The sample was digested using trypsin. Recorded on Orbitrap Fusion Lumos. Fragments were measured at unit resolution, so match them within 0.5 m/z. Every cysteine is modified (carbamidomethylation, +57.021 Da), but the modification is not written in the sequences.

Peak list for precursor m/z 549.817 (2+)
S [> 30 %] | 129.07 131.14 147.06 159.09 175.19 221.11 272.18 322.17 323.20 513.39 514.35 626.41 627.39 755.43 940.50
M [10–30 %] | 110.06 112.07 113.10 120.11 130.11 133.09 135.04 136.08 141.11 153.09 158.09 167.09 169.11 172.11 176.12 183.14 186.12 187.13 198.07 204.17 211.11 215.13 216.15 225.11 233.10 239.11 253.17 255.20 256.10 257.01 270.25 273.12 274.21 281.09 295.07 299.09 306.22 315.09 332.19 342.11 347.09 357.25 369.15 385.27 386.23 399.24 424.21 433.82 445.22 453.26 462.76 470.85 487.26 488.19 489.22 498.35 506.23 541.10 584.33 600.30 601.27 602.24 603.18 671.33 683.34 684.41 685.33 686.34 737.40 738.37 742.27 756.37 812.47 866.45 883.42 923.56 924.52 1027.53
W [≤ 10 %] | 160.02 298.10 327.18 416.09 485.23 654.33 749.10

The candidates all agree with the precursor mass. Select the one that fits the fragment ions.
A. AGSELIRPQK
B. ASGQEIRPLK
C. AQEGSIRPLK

B fits best. Looking at matched b and y ions, we get 6 for A, 13 for B and 9 for C.

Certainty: confident, 99%
Ions assigned:
ion	m/z
y1	147.06
y3	357.25
y4	513.39
y5	626.41
y6	755.43
y7	883.42
y8	940.50
y9	1027.53
y9(2+)	514.35
b2	159.09
b3	216.15
b7	742.27
y1-H2O	129.07
y6-H2O	737.40
y7-NH3	866.45
b2-H2O	141.11
b3-H2O	198.07
b4-NH3	327.18
a2	131.14
y5+i	627.39
y6+i	756.37